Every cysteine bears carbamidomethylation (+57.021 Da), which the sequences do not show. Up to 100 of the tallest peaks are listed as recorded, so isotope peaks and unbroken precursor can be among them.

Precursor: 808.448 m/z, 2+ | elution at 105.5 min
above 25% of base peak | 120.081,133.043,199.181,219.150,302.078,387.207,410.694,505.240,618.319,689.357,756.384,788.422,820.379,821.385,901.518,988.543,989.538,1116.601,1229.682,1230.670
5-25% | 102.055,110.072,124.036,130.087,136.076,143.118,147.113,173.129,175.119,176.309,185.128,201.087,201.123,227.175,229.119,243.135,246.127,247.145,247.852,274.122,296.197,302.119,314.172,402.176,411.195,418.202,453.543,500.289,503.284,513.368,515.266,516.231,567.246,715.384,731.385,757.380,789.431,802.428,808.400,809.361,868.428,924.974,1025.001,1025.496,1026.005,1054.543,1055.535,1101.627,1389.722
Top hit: ILCLQSLVALSQDR (confidence 99%)
Chemical formula: C69H122N20O22S
Theoretical neutral mass: 1614.8763 Da
Marked peaks:
  175.119 y1 +R
  418.202 y3 +QD
  505.240 y4 +S
  618.319 y5 +L
  689.357 y6 +A
  788.422 y7 +V
  901.518 y8 +L
  988.543 y9 +S
  1116.601 y10 +Q
  1229.682 y11 +L
  1389.722 y12 +C
  227.175 b2 +IL
  387.207 b3 +C
  500.289 b4 +L
  715.384 b6 +QS
  199.181 a2
  173.129 int(SL-CO)
  185.128 int(AL)
  201.123 int(SL)
  246.127 int(LC-CO)
  274.122 int(LC)
  515.266 int(LCLQ)
  133.043 imm. C(cam)
  789.431 y7 13C
  989.538 y9 13C

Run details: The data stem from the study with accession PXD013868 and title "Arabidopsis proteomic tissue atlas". Species sampled: Arabidopsis thaliana. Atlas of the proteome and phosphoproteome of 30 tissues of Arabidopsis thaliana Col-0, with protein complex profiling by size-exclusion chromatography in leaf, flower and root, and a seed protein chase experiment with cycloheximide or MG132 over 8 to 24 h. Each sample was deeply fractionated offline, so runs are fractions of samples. The sample: strain: Columbia-0; genotype: wild type. The enzyme used for digestion was trypsin. Instrument = Q Exactive HF; fragmentation = HCD.